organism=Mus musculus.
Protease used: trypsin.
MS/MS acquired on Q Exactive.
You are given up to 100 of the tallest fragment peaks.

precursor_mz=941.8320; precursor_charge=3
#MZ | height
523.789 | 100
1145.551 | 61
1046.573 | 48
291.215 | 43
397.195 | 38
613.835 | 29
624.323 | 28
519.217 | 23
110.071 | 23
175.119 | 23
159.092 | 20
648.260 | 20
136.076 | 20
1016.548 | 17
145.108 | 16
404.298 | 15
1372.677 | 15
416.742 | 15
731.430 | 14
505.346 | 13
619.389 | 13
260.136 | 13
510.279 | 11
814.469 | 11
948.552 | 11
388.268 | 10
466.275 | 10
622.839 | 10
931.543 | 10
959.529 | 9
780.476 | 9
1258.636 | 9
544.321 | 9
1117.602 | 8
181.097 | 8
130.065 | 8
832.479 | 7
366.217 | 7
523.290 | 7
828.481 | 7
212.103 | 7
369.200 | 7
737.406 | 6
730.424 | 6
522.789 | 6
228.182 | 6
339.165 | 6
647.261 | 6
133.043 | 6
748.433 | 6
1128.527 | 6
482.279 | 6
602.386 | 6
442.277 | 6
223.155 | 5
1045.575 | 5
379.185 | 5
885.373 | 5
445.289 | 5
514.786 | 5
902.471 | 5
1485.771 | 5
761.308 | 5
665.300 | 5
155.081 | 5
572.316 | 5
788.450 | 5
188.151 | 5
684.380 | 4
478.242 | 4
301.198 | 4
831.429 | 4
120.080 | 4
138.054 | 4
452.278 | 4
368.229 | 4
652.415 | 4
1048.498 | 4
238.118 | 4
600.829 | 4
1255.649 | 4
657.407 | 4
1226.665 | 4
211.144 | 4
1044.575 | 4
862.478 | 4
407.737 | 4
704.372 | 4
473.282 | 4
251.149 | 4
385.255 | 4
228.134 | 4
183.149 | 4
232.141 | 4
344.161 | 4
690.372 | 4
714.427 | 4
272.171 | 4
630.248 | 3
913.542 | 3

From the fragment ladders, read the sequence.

Precursor m/z = 941.8320, charge = 3+, neutral mass = 2822.474 Da.

From a start of water plus a proton (19.018), the y ions read from the C-terminal end:
y1 291.215: +272.197 = K(+144.10)
y2 404.298: +113.083 = L/I
y3 505.346: +101.048 = T
y4 619.389: +114.043 = N
y5 748.433: +129.044 = E
y6 862.478: +114.045 = N
y7 959.529: +97.051 = P
y8 1016.548: +57.019 = G
y9 1117.602: +101.054 = T
MH+ exceeds the last y ion by 1705.88, corresponding to an unresolved gap

For the b series, read from the N-terminus and start from a proton (1.007):
b 602.386: +601.379 = an unresolved gap
b 731.430: +129.044 = E
b 832.479: +101.049 = T
b 931.543: +99.064 = V
b 1046.573: +115.030 = D

b 1046.573 plus y 1117.602 differs from the neutral mass plus two protons by 660.31 = an unresolved gap

These singly charged ions give only part of the sequence: {601.379}ETVD{660.31}TGPNENTLK[iTRAQ4plex]. I and L are not distinguished.

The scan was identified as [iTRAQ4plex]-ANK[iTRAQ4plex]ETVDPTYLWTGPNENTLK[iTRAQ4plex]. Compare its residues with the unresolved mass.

601.379 = [iTRAQ4plex]-ANK[iTRAQ4plex] (calculated 601.379)
660.31 = PTYLW (calculated 660.327)
The peptide's calculated mass is 2822.482 Da.

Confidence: very high
Annotated peaks:
ion	m/z
imm(Y)	136.076
cleaved tag	145.108
internal-GP	155.081
imm(W)	159.092
a1	188.151
internal-PN	212.103
y1	291.215
b4++	366.217
y2	404.298
b5-H2O++	407.737
b5++	416.742
b6++	466.275
y3	505.346
b7-H2O++	514.786
b7++	523.789
b8++	572.316
b3	602.386
b9-H2O++	613.835
y4	619.389
b9++	622.839
b10++	704.372
y5-H2O	730.424
b4	731.430
y5	748.433
b5-H2O	814.469
b5	832.479
y6	862.478
b6-H2O	913.542
b6	931.543
y7	959.529
y8	1016.548
b7	1046.573
y9	1117.602
b9-H2O	1226.665
b20-NH3++	1258.636